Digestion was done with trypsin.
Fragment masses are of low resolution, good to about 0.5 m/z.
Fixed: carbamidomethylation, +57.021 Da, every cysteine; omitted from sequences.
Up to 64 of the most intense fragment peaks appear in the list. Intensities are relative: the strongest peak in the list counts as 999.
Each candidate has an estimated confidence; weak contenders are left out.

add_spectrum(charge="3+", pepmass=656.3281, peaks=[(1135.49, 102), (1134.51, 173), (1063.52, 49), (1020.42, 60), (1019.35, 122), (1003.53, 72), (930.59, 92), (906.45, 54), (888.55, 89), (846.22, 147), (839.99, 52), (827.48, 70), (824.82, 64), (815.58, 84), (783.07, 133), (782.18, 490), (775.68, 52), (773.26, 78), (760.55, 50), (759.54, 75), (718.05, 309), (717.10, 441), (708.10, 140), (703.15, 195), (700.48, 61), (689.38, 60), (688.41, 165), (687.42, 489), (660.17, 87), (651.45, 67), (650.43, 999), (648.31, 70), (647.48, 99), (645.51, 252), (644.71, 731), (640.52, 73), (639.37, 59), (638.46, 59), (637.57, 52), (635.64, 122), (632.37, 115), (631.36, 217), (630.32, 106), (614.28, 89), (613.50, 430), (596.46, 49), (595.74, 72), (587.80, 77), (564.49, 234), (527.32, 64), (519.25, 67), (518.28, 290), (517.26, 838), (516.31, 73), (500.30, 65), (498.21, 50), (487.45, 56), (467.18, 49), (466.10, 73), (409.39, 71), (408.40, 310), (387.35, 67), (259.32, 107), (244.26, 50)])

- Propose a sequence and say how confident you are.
  EFKEDQFLDKGLPMNR (near certain, 99%)

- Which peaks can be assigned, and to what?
  408.40: y7++
500.30: y4-NH3
517.26: y4
518.28: y4 M+1
564.49: y14+++
595.74: y10++
613.50: y15+++
630.32: y5
631.36: b5-H2O
632.37: b5-H2O M+1
650.43: prec-H2O+++
660.17: y11++
687.42: y6
688.41: y6 M+1
717.10: b12-H2O++ or y12++
782.18: y13++
815.58: y7
839.99: b14++
846.22: y14++
906.45: b7-H2O
930.59: y8
1134.51: b9-H2O
1135.49: b9-H2O M+1

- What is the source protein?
  Uncharacterized protein (CGI_10010434, K1QE43), residues 49 to 64; number of other genes with the same peptide: 1.

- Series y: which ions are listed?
  y4, y5, y6, y7, y8, y10, y11, y13, y14 and y15.

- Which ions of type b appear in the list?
  b14.

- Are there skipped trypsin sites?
  The chain stayed uncut after K3 and K10, which makes 2.